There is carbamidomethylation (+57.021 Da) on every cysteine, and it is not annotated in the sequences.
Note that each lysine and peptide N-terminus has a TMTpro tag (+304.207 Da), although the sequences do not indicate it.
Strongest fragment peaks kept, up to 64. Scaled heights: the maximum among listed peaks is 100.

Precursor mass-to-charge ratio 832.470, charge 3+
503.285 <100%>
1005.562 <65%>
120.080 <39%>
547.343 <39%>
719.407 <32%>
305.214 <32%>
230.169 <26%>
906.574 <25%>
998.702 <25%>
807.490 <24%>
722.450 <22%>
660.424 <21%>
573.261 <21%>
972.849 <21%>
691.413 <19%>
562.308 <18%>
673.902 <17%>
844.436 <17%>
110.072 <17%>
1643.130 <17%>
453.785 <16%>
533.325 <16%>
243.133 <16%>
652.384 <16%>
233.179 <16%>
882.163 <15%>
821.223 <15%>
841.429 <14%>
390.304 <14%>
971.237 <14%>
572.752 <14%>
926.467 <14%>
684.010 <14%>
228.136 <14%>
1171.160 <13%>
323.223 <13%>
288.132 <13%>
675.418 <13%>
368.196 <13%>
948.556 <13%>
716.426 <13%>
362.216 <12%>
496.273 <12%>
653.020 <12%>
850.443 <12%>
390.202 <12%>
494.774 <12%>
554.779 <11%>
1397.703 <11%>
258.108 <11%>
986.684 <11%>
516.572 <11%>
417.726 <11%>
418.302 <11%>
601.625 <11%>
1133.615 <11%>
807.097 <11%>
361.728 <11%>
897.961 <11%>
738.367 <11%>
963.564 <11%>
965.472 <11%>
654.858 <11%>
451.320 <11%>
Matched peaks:
mz,ion
120.080,imm(F)
305.214,intact tag
361.728,y3++
390.202,int ELF
390.304,a1
418.302,b1
451.320,y1
494.774,y6-NH3++
503.285,y6++
547.343,b2
660.424,b3
722.450,y3
807.490,b4
906.574,b5
963.564,b6
1005.562,y6
ID: IELFVGGELIDPADDRK (confidence 99%)
Elemental formula: C100[13C]14H185N23[15N]4O34; Monoisotopic mass: 2494.3928 Da; Share of listed intensity explained: 39%; Bond coverage: 9 of 16; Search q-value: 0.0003; Precursor neutral mass: 2494.388 Da; Order not shown by the fragments: G7-D11, P12-D14, D15-R16

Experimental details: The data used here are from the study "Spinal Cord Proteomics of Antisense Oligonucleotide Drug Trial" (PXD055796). The material is from Homo sapiens. Experimental condition: run type: fraction series; material: spinal cord tissue; extract: high-pH reversed-phase peptide fraction; fraction: 87. The digestion used trypsin. Measured on Orbitrap Astral (HCD).